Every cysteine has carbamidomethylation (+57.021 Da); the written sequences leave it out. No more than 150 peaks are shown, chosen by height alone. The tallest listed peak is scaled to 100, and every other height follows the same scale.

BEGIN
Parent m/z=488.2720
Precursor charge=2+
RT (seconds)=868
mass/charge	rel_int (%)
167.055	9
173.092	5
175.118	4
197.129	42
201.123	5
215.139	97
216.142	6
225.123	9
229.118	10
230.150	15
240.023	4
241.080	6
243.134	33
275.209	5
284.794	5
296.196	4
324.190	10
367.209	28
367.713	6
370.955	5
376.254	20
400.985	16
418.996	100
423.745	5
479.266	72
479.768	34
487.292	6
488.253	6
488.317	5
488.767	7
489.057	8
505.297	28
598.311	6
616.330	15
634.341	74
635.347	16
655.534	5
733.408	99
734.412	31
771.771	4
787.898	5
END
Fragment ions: 201.123 [internal-VE-CO], 215.139 [a2], 216.142 [a2 isotope], 225.123 [b2-H2O], 229.118 [internal-VE], 230.150 [internal-TK], 243.134 [b2], 275.209 [y2], 324.190 [b3-H2O], 367.209 [y6 2+], 367.713 [y6 2+ isotope], 376.254 [y3], 423.745 [y7 2+], 479.266 [precursor-H2O 2+], 479.768 [precursor-H2O 2+ isotope], 505.297 [y4], 616.330 [y5-H2O], 634.341 [y5], 635.347 [y5 isotope], 733.408 [y6], 734.412 [y6 isotope]
Suggested sequence: EIVEETKK
Match probability: 99%
Mods: none; Intensity explained: 71%; From protein: Transketolase (tkt, O67642); Stretches of unproven order: none

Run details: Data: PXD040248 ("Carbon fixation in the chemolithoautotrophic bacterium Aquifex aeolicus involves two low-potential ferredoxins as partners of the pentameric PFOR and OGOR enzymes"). The sample material stems from Aquifex aeolicus. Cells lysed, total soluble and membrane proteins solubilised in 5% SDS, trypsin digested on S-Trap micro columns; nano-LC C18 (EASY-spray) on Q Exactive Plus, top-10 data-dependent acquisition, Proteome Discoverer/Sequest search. Recorded for this sample: strain: VF5; material: cells; medium: SME mineral medium with thiosulfate under H2/CO2; time: late exponential phase; extract: total protein extract (5% SDS), S-Trap digestion. Cleaved with trypsin. Which fragmentation method? HCD.